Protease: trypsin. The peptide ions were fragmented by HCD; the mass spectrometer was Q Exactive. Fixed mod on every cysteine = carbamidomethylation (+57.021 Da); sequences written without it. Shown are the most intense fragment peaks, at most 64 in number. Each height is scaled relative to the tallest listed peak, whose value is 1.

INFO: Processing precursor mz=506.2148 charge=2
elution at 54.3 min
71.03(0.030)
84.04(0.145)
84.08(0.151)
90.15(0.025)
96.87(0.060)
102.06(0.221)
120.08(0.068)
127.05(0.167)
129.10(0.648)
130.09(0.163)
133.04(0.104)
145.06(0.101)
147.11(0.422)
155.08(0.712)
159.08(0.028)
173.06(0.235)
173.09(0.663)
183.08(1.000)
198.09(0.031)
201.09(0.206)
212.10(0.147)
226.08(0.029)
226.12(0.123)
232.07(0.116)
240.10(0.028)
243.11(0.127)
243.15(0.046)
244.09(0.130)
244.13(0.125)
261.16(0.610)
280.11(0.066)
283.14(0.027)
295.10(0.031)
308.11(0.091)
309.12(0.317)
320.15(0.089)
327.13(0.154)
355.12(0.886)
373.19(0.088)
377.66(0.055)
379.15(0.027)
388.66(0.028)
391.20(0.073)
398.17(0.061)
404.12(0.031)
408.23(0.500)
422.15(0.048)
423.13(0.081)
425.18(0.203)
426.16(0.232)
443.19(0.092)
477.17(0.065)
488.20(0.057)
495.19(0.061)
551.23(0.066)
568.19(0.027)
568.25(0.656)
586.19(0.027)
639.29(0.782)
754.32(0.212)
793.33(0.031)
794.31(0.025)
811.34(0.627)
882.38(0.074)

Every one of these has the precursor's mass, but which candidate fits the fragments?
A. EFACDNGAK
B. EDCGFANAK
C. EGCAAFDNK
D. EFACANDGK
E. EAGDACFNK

E fits best. Count the b and y ions that match: 2 for A, 2 for B, 3 for C, 2 for D and 11 for E.

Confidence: high, 99%
Marked peaks: 183.08 b2-H2O; 355.12 b4-H2O; 639.29 y5; 173.09 a2; 568.25 y4; 129.10 y1-H2O; 811.34 y7; 261.16 y2; 408.23 y3; 147.11 y1; 173.06 internal-GD; 426.16 b5-H2O; 102.06 a1; 754.32 y6; 201.09 b2; 130.09 y1-NH3; 84.08 immonium K-NH3; 84.04 immonium E-H2O; 244.09 internal-AGD; 244.13 y2-NH3; 232.07 internal-AC; 133.04 immonium C(cam); 145.06 internal-GD-CO; 308.11 internal-CF; 320.15 y5²⁺; 882.38 y8; 391.20 y3-NH3; 120.08 immonium F; 280.11 internal-CF-CO; 551.23 y4-NH3; 377.66 y6²⁺; 422.15 internal-CFN; 243.15 y2-H2O; 793.33 y7-H2O; 404.12 internal-GDAC; 240.10 b3-H2O; 586.19 b6-H2O; 794.31 y7-NH3